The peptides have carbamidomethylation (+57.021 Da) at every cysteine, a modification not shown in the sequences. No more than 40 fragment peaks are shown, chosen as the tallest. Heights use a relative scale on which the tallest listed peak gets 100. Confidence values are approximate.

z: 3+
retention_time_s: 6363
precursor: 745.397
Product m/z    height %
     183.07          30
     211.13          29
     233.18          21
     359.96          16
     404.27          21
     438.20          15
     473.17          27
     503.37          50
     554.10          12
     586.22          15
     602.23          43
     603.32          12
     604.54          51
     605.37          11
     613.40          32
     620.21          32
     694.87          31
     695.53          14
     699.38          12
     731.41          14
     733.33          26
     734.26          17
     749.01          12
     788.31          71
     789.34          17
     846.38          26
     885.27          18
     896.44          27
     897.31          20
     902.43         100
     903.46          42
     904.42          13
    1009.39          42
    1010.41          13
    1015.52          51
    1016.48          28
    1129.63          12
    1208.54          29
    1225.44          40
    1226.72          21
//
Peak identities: 902.43 -> y(8); 788.31 -> y(7); 1015.52 -> y(9); 604.54 -> y(11)-H2O 2+; 503.37 -> y(4); 602.23 -> y(5); 1009.39 -> b(8); 903.46 -> y(8) 13C; 1225.44 -> y(11); 620.21 -> b(5); 613.40 -> y(11) 2+; 694.87 -> y(12) 2+; 1208.54 -> y(11)-NH3; 1016.48 -> y(9) 13C; 473.17 -> b(4)-H2O; 733.33 -> b(6); 846.38 -> b(7); 233.18 -> a(2); 404.27 -> y(3); 789.34 -> y(7) 13C; 731.41 -> y(6); 1010.41 -> b(8) 13C; 554.10 -> b(9) 2+; 603.32 -> y(5) 13C
Call: IFDDEILYPLLNGEVVTQR
Confidence: 99%
Chemical formula: C102H160N24O32
Matched intensity: 75%
Bond coverage: 12 of 18
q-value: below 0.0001
Protein's organism: Filifactor alocis
Measured neutral mass: 2233.169 Da
Order not shown by the fragments: I1-E5, T17-R19

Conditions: The sample comes from Filifactor alocis. Sample details: material: cells; medium: fastidious anaerobe agar; time: 3 days; extract: tryptic digest (PreOmics iST). Proteins were proteolysed with trypsin. MS instrument: Orbitrap Fusion | fragmentation: HCD. Fragment masses are of low resolution, good to about 0.5 m/z.